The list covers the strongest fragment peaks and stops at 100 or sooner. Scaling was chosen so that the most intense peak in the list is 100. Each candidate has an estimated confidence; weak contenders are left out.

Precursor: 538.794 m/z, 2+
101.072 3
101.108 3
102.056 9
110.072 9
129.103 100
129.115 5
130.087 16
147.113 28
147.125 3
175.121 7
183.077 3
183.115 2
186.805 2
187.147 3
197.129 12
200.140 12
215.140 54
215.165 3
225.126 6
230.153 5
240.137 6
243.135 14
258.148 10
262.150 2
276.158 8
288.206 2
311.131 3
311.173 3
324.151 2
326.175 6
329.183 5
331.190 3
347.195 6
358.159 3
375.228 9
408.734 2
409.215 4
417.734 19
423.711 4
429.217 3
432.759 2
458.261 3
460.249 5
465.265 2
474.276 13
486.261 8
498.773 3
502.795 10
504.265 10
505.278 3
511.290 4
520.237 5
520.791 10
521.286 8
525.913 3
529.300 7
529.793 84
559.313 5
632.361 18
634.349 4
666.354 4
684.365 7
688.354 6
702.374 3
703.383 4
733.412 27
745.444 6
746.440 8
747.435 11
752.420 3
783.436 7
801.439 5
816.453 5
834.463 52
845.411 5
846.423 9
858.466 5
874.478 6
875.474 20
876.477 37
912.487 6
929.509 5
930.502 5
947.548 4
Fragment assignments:
147.113: y1 +K
276.158: y2 +E
375.228: y3 +V
504.265: y4 +E
632.361: y5 +K
733.412: y6 +T
834.463: y7 +T
417.734: y7++
947.548: y8 +L
474.276: y8++
243.135: b2 +EL
702.374: b6
801.439: b7 +V
129.103: y1-H2O
130.087: y1-NH3
258.148: y2-H2O
486.261: y4-H2O
816.453: y7-H2O
408.734: y7-H2O++
409.215: y7-NH3++
465.265: y8-H2O++
225.126: b2-H2O
326.175: b3-H2O
684.365: b6-H2O
783.436: b7-H2O
102.056: a1
215.140: a2
529.793: parent-H2O++
230.153: internal TK
458.261: internal TKEV
101.108: imm. K
Suggested sequence: ELTTKEVEK
Certainty: highly likely
Molecular formula: C46H81N11O18; Share of listed intensity explained: 63%; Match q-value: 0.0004; Protein match: NADH oxidase (DEACI_0915, A0A8S0VW01); Residues: 141-149; Organism: Acididesulfobacillus acetoxydans; Neutral mass: 1075.573 Da; Residues the ladder does not order: none

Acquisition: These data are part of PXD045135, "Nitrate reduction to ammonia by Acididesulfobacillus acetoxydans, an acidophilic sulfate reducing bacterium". Sample species: Acididesulfobacillus acetoxydans. Enzymatic digestion was performed using trypsin. The spectra come from Orbitrap Exploris 480, and fragmentation was by HCD.